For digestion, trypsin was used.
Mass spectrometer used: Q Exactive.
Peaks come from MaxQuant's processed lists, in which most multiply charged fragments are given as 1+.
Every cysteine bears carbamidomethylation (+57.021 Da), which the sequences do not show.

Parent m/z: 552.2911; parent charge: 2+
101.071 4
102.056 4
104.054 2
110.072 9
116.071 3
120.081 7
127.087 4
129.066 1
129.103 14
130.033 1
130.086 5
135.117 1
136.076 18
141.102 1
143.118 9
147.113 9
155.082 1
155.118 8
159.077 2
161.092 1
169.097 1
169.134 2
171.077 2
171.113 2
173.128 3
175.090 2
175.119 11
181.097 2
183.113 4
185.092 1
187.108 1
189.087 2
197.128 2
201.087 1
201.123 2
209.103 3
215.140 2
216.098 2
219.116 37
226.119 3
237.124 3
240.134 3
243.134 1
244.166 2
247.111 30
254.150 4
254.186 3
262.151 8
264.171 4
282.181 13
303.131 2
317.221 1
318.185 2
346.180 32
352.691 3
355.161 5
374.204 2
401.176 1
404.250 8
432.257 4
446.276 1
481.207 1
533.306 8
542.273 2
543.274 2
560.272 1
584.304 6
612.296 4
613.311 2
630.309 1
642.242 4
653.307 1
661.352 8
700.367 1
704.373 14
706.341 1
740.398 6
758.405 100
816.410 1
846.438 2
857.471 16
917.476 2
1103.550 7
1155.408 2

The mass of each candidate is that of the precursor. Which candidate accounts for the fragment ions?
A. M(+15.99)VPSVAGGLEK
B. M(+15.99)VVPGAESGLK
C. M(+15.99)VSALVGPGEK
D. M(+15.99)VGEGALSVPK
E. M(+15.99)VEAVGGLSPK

B fits best. Matches (b and y ions) = 3 for A, 8 for B, 3 for C, 4 for D and 4 for E.

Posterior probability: 99%
What each peak is:
101.07  internal-GA-CO
102.06  E immonium
104.05  M immonium
127.09  internal-PG-CO
129.07  internal-GA
129.10  y1-H2O
130.09  y1-NH3
143.12  internal-GL-CO
147.11  y1
155.08  internal-PG
169.13  internal-VP-CO
171.11  internal-GL
183.11  b2-CH4SO
197.13  internal-VP
201.09  internal-AE
219.12  a2
226.12  internal-PGA
247.11  b2
254.15  internal-VPG
282.18  b3-CH4SO
317.22  y3
318.19  a3
346.18  b3
355.16  internal-PGAE
404.25  y4
661.35  y7
740.40  y8-H2O
758.41  y8
857.47  y9